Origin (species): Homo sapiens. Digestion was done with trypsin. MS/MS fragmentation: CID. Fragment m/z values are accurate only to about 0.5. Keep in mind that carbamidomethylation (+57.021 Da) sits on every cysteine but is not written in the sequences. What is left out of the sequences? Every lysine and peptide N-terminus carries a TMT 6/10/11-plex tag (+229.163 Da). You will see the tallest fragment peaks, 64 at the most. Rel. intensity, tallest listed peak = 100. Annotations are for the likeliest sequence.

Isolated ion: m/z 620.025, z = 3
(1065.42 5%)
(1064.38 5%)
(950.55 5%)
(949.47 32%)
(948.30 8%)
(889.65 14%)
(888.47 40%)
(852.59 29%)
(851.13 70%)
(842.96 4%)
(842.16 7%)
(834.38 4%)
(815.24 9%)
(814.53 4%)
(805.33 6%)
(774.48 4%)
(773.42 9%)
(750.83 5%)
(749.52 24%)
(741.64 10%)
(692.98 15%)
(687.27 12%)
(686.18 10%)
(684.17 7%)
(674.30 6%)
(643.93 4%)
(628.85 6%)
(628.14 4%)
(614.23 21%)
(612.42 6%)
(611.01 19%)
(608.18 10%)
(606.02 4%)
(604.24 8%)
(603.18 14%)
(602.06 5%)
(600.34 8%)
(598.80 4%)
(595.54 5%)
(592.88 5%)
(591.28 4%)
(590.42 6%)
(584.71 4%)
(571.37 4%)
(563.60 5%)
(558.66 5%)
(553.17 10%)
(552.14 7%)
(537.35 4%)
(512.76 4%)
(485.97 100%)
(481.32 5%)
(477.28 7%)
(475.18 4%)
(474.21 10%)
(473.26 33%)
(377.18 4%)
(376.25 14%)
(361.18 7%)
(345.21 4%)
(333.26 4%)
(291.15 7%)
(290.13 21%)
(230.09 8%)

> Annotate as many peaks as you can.
* 376.25 = y1
* 473.26 = y2
* 485.97 = y6 2+
* 592.88 = y8 2+
* 692.98 = y10 2+
* 749.52 = y11 2+
* 361.18 = b1
* 603.18 = b3
* 674.30 = b4
* 773.42 = b5
* 888.47 = b6
* 333.26 = a1
* 614.23 = precursor-H2O 3+
* 377.18 = y1 M+1
* 774.48 = b5 M+1
* 889.65 = b6 M+1

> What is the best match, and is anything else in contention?
MIEAVDNNLRPK (99%)

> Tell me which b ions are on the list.
b1, b3, b4, b5 and b6.

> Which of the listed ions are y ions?
y1, y2, y6, y8, y10 and y11.

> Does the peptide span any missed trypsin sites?
None were missed.